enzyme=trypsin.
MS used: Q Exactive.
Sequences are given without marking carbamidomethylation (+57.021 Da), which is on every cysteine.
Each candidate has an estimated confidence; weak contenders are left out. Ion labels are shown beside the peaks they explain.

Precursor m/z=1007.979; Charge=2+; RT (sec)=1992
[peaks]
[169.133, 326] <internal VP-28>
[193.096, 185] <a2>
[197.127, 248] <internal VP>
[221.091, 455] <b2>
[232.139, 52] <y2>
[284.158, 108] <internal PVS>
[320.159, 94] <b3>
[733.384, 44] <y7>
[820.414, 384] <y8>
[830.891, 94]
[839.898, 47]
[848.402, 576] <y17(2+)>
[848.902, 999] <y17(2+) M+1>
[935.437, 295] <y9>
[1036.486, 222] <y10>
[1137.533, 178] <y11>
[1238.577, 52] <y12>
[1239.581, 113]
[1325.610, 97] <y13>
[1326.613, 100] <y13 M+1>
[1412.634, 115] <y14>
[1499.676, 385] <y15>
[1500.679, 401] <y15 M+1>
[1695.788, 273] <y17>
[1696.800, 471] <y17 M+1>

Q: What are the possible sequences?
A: GYVPVSSSTTTN[Deamidated]SGTTEIGR - confident, 99%

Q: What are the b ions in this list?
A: b2 and b3.

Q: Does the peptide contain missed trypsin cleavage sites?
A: Count: 0.

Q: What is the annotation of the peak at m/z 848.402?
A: The ion at m/z 848.402 is y17(2+), corresponding to the last 17 residues (PVSSSTTTNSGTTEIGR), charge 2+.

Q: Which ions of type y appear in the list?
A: y2, y7, y8, y9, y10, y11, y12, y13, y14, y15 and y17.